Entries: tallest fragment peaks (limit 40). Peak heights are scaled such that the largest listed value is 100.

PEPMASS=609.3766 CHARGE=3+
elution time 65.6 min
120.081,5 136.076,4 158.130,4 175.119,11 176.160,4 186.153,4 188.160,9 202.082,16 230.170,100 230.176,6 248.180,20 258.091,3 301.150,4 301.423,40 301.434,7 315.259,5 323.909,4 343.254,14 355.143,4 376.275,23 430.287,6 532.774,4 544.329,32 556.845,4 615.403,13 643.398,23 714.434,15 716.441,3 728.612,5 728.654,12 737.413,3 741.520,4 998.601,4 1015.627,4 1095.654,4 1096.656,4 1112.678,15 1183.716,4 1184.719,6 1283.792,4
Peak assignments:
ion	m/z
y1	376.275
y6	1015.627
y7	1112.678
y7^2	556.845
y8	1183.716
b1	343.254
b2	430.287
b3	544.329
b4	643.398
b5	714.434
y4-17	741.520
y6-17	998.601
y7-17	1095.654
a1	315.259
a4	615.403
internal-SNV	301.150
internal-PPC[+57.0215]	355.143
internal-PPC[+57.0215]ILR	737.413
tag ion	230.170
y7-17 isotope	1096.656
ID: [+229.1629]-LSNVAPPC[+57.0215]ILRK[+229.1629], probability 99%
Mods: a TMT 6/10/11-plex tag on the N-terminus, carbamidomethylation on C8 and a TMT 6/10/11-plex tag on K12; Theoretical neutral mass: 1825.1014 Da; Precursor mass error: +3.6 ppm; Intensity explained: 62%; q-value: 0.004; From protein: Microtubule-associated protein RP/EB family member 3 (Mapre3, Q6PER3); Protein positions: 175-186; Neutral mass: 1825.108 Da

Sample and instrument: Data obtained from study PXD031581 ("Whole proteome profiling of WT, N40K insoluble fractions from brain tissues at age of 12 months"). Sample from Mus musculus. Sample details: run type: fraction series; material: hippocampus; time: 12 months of age; extract: RIPA-insoluble fraction (8 M urea, 2% SDS); tmt mix: wild type and N40K transgenic; fraction: 33. The protease here was trypsin. Instrument: Q Exactive HF, HCD.